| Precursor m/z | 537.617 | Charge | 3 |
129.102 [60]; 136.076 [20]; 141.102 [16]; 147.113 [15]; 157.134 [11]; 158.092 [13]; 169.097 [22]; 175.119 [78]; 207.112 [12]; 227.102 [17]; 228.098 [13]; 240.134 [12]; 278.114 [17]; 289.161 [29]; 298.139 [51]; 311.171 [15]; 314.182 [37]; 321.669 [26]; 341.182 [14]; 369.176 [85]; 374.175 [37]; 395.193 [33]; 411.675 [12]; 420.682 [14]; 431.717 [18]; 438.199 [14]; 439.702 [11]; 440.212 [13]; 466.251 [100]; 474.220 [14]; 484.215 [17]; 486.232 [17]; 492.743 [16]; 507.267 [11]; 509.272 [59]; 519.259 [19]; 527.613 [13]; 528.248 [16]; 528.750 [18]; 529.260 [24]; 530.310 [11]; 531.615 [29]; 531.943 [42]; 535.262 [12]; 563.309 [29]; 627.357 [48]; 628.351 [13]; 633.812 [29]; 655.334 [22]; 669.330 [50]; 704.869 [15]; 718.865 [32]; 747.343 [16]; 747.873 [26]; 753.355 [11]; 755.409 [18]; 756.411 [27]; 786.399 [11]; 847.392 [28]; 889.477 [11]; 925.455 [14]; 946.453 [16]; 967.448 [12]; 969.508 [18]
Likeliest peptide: VDRDRPSSAPANAVR [high, 99%]
Backbone bonds with an ion: 7 of 14
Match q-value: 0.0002
Measured neutral mass: 1609.829 Da
Peaks accounted for:
y1-NH3: 158.092
y1: 175.119
int APA: 240.134
y6(2+): 314.182
b5(2+): 321.669
int PSSAP: 440.212
y13(3+): 466.251
b4: 486.232
b9(2+): 492.743
parent-H2O(3+): 531.615
parent-NH3(3+): 531.943
y11(2+): 563.309
y6: 627.357
b12(2+): 633.812
b13(2+): 669.330
b14(2+): 718.865
y14-NH3(2+): 747.873
y10: 969.508

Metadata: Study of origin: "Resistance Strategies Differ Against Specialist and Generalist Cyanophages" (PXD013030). Experimental condition: organism: Synechococcus; treatment: uninfected. Proteins were subjected to digestion with trypsin. Instrument: Q Exactive, HCD.